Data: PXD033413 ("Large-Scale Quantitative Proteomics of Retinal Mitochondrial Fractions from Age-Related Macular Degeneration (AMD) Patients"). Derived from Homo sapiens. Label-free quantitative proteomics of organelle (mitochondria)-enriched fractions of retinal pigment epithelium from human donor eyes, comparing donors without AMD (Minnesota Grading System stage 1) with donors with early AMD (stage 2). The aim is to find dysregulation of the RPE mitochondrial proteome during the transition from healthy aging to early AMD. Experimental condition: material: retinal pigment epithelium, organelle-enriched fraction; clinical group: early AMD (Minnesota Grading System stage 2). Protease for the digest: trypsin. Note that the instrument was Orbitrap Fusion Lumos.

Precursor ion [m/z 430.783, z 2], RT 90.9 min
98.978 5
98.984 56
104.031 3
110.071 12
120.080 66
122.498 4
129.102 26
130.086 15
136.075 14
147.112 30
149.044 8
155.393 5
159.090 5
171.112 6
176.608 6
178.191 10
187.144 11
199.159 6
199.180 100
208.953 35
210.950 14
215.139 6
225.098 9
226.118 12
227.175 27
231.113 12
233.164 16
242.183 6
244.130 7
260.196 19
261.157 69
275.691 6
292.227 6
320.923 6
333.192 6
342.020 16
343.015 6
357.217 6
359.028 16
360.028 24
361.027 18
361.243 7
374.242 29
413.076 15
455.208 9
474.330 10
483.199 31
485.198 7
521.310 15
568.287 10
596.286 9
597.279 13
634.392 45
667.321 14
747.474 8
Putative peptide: LILFLNK 0.50 or IILFLNK 0.50
Neutral mass: 859.551 Da
Interpreted peaks under the best match:
120.080  immonium F
129.102  y1-H2O
130.086  y1-NH3
147.112  y1
199.180  a2
227.175  b2
244.130  y2-NH3
261.157  y2
357.217  y3-NH3
374.242  y3
521.310  y4
634.392  y5
747.474  y6